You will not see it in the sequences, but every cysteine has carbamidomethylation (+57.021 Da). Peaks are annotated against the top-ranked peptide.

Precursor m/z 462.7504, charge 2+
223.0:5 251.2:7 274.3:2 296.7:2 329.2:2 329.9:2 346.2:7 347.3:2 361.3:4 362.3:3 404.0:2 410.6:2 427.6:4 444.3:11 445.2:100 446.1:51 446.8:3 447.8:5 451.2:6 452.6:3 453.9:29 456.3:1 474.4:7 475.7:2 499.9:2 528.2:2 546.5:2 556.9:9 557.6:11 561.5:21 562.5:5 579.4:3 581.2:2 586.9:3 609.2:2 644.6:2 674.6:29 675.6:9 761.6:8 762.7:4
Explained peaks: y2+ +WR (361.3) | y3+ +L (474.4) | y4+ +S (561.5) | y5+ +L (674.6) | y6+ +S (761.6) | b2+ +YS (251.2) | b4+ +LS (451.2) | b5-H2O+ (546.5) | precursor-H2O++ (453.9) | y4+ isotope (562.5) | y5+ isotope (675.6) | y6+ isotope (762.7)
Best match: YSLSLWR - almost certain, 99%
Formula: C44H65N11O11
Theoretical neutral mass: 923.4865 Da
Precursor mass error: -0.3 ppm
Explained intensity: 35%
Bond coverage: 5 of 6
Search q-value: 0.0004
Neutral mass: 923.486 Da
Order not fixed by the main ion series: W6-R7

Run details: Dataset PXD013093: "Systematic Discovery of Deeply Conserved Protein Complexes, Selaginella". Organism: Selaginella moellendorffii. The sample: run type: fraction series; material: green tissue; extract: native protein extract, size exclusion chromatography; fraction: SEC fraction 30. The peptides result from digestion with trypsin. Analysis was carried out on Orbitrap Fusion Lumos. Expect fragment mass errors of up to 0.5 m/z.